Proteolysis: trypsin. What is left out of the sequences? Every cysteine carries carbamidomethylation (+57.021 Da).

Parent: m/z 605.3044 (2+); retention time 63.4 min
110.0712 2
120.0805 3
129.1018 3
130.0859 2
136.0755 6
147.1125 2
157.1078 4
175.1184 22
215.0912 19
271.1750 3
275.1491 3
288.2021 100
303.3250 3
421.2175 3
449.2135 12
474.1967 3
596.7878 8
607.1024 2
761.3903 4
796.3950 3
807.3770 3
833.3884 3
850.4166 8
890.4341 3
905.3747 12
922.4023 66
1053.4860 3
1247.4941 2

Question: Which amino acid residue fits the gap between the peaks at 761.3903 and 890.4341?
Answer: The peaks are 129.0438 apart, matching glutamate (E) with residue mass 129.0426.

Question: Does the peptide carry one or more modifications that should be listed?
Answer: Nope.

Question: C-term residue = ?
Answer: That is arginine (R).

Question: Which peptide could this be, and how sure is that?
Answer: RYEPFNDIR
Estimated confidence: confident, 99%

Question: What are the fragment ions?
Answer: 120.08 immonium F; 136.08 immonium Y; 157.11 y1-H2O; 175.12 y1; 271.18 y2-NH3; 288.20 y2; 421.22 a3; 449.21 b3; 474.20 internal PFND; 596.79 p-NH3^2; 761.39 y6; 807.38 b6; 890.43 y7; 905.37 b7-NH3; 922.40 b7